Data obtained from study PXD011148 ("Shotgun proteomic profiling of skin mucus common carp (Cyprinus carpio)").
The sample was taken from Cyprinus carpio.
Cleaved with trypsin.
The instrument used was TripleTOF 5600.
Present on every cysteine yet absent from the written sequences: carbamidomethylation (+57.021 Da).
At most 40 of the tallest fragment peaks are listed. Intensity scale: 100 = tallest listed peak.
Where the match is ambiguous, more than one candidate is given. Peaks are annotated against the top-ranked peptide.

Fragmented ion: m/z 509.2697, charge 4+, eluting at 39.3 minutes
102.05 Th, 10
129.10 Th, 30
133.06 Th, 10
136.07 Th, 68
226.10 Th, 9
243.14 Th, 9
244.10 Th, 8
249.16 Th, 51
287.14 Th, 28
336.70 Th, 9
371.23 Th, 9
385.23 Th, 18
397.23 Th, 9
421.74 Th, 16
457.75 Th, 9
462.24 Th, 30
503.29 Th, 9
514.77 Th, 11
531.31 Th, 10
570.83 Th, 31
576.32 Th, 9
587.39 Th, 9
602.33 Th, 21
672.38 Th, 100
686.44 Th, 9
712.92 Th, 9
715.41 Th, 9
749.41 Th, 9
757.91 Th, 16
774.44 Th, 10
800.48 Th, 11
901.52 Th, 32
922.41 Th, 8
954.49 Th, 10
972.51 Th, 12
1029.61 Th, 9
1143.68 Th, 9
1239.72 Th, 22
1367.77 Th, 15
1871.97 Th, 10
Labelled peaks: y3 +WTR = 462.24, y5 +PL = 672.38, y5++ = 336.70, y6 +K = 800.48, y7 +T = 901.52, y8 +K = 1029.61, y9 +N = 1143.68, y12++ +EEL = 757.91, y10-NH3 = 1239.72, y11-H2O = 1367.77, y12-NH3++ = 749.41, a2 = 249.16, internal DQ = 244.10, internal PLW = 397.23, immonium E = 102.05, immonium Y = 136.07
Interpretation: YIDQEELNKTKPLWTR
How sure: uncertain, 45%
Alternatives: YIDQEELNKTKPIWTR, uncertain, 45%
The I/L forms fit the peaks equally well.
Measured neutral mass: 2033.050 Da